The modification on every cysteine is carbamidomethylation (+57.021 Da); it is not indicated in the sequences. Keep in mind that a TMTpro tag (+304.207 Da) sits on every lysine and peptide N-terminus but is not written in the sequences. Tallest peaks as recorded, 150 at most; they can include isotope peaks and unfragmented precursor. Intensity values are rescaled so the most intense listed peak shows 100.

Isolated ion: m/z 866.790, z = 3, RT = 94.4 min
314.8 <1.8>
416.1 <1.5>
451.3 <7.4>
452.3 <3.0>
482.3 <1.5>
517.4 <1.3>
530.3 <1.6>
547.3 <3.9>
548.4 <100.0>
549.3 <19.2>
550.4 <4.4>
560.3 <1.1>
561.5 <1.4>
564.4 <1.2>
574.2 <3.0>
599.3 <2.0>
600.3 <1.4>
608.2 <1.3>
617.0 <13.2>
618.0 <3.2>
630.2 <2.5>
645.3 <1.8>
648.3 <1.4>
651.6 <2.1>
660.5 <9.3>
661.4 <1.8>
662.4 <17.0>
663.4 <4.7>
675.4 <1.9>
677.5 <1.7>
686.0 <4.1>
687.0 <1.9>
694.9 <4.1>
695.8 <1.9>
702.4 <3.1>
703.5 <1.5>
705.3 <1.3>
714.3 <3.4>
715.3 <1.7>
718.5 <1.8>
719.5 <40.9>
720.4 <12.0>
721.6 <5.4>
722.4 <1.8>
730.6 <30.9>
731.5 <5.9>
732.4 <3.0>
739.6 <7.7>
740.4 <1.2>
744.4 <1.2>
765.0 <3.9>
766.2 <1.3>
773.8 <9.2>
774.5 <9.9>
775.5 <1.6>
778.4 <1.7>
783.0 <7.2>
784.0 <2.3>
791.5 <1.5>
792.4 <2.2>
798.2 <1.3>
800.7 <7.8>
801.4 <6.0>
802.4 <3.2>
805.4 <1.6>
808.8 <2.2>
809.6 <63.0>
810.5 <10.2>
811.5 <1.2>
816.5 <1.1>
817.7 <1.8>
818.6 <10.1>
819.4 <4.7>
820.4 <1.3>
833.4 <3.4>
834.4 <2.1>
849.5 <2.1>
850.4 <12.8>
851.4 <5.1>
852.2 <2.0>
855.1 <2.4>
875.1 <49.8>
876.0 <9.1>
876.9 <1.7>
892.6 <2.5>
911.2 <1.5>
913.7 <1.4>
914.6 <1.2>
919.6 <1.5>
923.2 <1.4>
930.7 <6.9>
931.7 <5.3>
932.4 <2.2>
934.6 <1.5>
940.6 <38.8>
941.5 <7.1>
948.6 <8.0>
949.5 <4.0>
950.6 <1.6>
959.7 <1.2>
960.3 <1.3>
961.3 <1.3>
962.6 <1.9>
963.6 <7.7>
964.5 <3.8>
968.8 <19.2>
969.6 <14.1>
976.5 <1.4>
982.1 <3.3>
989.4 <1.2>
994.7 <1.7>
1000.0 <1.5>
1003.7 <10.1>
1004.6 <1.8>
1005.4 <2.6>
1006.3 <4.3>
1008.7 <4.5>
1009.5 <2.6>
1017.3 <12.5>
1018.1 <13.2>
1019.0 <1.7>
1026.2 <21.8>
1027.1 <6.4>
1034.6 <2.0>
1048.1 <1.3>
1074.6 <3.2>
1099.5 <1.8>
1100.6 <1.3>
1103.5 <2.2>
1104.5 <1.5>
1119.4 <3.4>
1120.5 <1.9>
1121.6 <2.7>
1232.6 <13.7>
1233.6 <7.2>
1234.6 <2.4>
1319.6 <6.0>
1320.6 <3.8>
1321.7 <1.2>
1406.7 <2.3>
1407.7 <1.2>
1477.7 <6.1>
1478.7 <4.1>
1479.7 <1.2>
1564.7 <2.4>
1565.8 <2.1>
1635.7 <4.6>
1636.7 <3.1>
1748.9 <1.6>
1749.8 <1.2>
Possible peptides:
- FFDSFGNLSSASAIMGNPK (prob. 99%)
Monoisotopic mass: 2597.3445 Da
Bonds covered: 17 of 18
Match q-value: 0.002
Precursor neutral mass: 2597.348 Da
Peak labels: 451.3 [y1], 548.4 [y2], 549.3 [y2 M+1], 599.3 [b2], 617.0 [b8(2+)], 660.5 [b9(2+)], 662.4 [y3], 663.4 [y3 M+1], 702.4 [y4-NH3], 703.5 [y4-NH3 M+1], 714.3 [b3], 715.3 [b3 M+1], 719.5 [y4], 720.4 [y4 M+1], 730.6 [b11-H2O(2+)], 773.8 [b12-H2O(2+)], 783.0 [b12(2+)], 801.4 [b4], 802.4 [b4 M+1], 809.6 [b13-H2O(2+)], 818.6 [b13(2+)], 850.4 [y5], 851.4 [y5 M+1], 875.1 [b14(2+)], 940.6 [b15(2+)], 948.6 [b5], 949.5 [b5 M+1], 963.6 [y6], 964.5 [y6 M+1], 968.8 [b16(2+)], 1005.4 [b6], 1017.3 [b17-H2O(2+)], 1026.2 [b17(2+)], 1034.6 [y7], 1119.4 [b7], 1120.5 [b7 M+1], 1121.6 [y8], 1232.6 [b8], 1233.6 [b8 M+1], 1319.6 [b9], 1320.6 [b9 M+1], 1406.7 [b10], 1407.7 [b10 M+1], 1477.7 [b11], 1478.7 [b11 M+1], 1564.7 [b12], 1565.8 [b12 M+1], 1635.7 [b13], 1636.7 [b13 M+1]

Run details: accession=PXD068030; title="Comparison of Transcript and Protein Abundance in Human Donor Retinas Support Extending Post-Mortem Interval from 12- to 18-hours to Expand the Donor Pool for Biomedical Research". Biological source: Homo sapiens. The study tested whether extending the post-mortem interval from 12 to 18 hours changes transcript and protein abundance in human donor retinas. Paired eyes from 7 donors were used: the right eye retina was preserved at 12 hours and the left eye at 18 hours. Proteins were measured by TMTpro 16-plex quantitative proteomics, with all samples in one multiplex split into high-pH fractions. The proteins were cleaved with trypsin. Peptides were fragmented with CID and the spectra were recorded on Orbitrap Eclipse. Fragment tolerance: 0.5 m/z.